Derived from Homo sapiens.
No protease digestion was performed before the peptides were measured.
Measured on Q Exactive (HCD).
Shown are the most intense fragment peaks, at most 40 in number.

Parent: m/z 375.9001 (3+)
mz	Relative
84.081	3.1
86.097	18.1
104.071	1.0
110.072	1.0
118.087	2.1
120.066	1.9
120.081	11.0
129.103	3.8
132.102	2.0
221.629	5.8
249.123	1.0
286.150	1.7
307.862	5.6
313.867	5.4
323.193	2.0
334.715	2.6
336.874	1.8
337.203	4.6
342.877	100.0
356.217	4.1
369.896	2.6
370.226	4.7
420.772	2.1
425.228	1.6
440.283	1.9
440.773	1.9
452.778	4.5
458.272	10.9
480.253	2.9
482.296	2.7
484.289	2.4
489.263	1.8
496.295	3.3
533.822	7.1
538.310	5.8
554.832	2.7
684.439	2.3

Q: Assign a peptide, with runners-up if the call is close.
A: RERIIPRSV, probability 0.99

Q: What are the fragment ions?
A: L/I immonium at 86.097, y1 at 118.087, b3(2+) at 221.629, b2 at 286.150, b5(2+) at 334.715, prec-18(3+) at 369.896, prec-17(3+) at 370.226, y7(2+) at 420.772, b3-17 at 425.228, b7-17(2+) at 452.778, y4 at 458.272, b8-17(2+) at 496.295, b4-17 at 538.310, y6 at 684.439

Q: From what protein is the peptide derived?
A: Nucleosome assembly protein 1-like 1 (NAP1L1, P55209), residues 331 to 339.

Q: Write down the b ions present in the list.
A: b2, b3 and b5.

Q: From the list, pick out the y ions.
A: y1, y4, y6 and y7.